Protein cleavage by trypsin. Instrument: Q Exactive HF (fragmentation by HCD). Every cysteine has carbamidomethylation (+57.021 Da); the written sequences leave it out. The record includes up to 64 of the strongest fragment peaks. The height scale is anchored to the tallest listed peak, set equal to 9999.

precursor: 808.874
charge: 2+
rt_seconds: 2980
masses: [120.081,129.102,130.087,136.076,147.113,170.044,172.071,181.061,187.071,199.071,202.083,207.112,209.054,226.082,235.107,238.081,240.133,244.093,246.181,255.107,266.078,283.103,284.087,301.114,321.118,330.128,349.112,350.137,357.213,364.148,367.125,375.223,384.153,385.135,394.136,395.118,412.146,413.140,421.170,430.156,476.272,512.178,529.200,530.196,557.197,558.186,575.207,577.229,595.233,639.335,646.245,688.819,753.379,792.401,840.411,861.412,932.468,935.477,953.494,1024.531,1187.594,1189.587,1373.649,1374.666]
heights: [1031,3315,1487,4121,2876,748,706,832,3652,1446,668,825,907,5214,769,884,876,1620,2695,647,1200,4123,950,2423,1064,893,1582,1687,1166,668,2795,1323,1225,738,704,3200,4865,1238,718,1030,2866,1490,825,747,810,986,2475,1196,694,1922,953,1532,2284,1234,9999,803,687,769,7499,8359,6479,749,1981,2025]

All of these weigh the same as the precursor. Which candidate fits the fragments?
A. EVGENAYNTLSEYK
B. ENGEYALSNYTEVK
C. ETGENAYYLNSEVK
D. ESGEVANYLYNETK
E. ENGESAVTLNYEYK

B
The b and y ions that match come to 2 for A, 14 for B, 3 for C, 1 for D and 6 for E.

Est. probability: 99%
Ions assigned:
147.113  y1
246.181  y2
375.223  y3
476.272  y4
639.335  y5
753.379  y6
840.411  y7
953.494  y8
1024.531  y9
1187.594  y10
1373.649  y12
244.093  b2
301.114  b3
430.156  b4
129.102  y1-H2O
130.087  y1-NH3
357.213  y3-H2O
935.477  y8-H2O
226.082  b2-H2O
283.103  b3-H2O
284.087  b3-NH3
412.146  b4-H2O
575.207  b5-H2O
646.245  b6-H2O
172.071  internal NG
187.071  internal GE
202.083  internal SN
207.112  internal YA-CO
235.107  internal YA
350.137  internal GEY
364.148  internal EYA
421.170  internal GEYA
136.076  immonium Y